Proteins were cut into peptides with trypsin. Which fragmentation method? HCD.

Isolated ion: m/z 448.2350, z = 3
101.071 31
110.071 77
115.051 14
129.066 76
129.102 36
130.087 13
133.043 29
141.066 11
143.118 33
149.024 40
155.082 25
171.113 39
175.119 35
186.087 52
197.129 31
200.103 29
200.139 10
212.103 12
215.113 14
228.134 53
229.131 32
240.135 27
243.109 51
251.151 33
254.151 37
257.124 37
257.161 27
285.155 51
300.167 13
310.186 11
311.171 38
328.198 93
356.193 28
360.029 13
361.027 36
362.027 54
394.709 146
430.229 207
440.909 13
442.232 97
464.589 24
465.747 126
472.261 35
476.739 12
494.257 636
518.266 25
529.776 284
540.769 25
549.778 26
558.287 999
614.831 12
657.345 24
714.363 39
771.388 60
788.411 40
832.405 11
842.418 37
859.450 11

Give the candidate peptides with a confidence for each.
GGLGAGAAGGGGAGRTR
Conf.: 0.99

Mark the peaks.
y14 2+ = 558.29, y12 2+ = 494.26, y13 2+ = 529.78, y10 2+ = 430.23, y9 2+ = 394.71, y11 2+ = 465.75, precursor-H2O 3+ = 442.23, a5 = 328.20, internal GA = 129.07, y9-NH3 = 771.39, b3 = 228.13, internal GAG = 186.09, b4 = 285.16, internal AGGG = 243.11, y9 = 788.41, internal GL = 171.11, y8-NH3 = 714.36, y10-NH3 = 842.42, internal GAGA = 257.12, y1 = 175.12, y4-NH3 = 472.26, internal GL-CO = 143.12, internal GA-CO = 101.07, internal AGA = 200.10, b5 = 356.19, a4 = 257.16, y14-NH3 2+ = 549.78, y7-NH3 = 657.35, b2 = 115.05, y15 2+ = 614.83, y10 = 859.45, a3 = 200.14

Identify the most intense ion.
m/z: 558.287 | Ion: y14 2+ | Description: the last 14 residues (GAGAAGGGGAGRTR), charge 2+